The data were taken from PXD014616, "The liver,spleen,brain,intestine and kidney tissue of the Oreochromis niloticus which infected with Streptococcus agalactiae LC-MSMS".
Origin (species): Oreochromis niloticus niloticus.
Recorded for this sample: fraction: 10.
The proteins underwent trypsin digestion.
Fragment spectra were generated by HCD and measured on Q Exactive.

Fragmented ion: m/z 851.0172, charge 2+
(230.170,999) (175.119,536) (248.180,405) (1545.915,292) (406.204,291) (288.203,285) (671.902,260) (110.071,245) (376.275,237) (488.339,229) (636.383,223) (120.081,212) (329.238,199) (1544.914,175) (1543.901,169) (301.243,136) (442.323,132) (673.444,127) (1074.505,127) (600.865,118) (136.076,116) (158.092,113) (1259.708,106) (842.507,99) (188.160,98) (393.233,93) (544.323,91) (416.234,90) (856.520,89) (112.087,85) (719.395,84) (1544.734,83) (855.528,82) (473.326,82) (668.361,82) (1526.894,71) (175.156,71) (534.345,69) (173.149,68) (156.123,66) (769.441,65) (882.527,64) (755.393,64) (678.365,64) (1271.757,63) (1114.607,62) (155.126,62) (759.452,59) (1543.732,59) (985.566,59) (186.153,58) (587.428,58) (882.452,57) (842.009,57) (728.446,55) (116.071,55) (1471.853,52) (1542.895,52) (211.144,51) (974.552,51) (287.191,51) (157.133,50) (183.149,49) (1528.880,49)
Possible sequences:
#1 [+229.1629]-K[+229.1629]EEELLAALAR	99%
Chemical formula: C70[13C]8H135N17[15N]2O22; Precursor error: -2.3 ppm; Matched intensity: 35%; Cleavages seen: 10 of 10; Protein match: Myosin-9 (MYH9, A0A669EV78); Order not fixed by the main ion series: none
Peak annotations:
  112.087 R-NH3 immonium
  158.092 y1-NH3
  175.119 y1
  230.170 whole tag
  544.323 b5 2+
  587.428 b1
  600.865 b6 2+
  636.383 b7 2+
  671.902 b8 2+
  728.446 b9 2+
  842.009 prec-H2O 2+
  842.507 prec-NH3 2+
  856.520 y8
  974.552 b4
  985.566 y9
  1114.607 y10
  1271.757 b7